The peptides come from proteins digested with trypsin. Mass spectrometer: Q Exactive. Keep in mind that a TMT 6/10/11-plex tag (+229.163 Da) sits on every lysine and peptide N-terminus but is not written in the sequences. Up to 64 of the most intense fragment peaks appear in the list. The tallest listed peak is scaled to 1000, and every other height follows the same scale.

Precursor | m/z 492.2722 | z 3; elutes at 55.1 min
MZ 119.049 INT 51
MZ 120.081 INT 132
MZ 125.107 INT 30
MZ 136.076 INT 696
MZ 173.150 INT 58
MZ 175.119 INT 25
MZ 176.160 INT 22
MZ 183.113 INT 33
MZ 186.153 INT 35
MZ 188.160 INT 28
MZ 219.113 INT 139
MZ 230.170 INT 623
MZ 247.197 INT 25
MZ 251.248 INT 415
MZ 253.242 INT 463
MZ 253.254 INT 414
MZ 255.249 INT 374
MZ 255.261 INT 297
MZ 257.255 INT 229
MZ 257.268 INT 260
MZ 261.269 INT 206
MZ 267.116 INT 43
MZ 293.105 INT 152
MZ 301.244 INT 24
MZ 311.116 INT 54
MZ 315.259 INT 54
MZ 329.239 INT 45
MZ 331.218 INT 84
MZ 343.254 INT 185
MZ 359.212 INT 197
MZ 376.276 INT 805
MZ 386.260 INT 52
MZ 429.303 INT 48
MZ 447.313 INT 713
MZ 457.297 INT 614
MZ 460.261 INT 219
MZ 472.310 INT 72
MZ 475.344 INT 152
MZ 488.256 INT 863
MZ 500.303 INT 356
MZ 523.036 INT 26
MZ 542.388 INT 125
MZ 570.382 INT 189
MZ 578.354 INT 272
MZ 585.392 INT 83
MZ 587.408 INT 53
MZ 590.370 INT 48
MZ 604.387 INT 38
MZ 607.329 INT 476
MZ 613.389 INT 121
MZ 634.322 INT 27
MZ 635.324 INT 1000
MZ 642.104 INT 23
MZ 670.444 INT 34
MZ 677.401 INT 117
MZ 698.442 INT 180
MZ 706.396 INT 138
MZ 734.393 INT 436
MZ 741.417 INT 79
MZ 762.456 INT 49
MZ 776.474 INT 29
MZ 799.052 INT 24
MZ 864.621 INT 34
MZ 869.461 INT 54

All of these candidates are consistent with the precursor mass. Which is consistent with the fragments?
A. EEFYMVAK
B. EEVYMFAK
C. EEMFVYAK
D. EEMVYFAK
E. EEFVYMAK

E - EEFVYMAK.

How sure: 99%
Ions assigned: b3 635.324, b2 488.256, y1 376.276, y2 447.313, immonium Y 136.076, intact tag 230.170, a3 607.329, b4 734.393, y3 578.354, a2 460.261, b1 359.212, a4 706.396, immonium F 120.081, a1 331.218, y4 741.417, y2-H2O 429.303
Likely interfering peptide: LNIQVSDVK, charge 3, m/z 491.97; its peaks: b2 457.297, y2 475.344, b3 570.382, y3 590.370, y4 677.401, b4 698.442, y5 776.474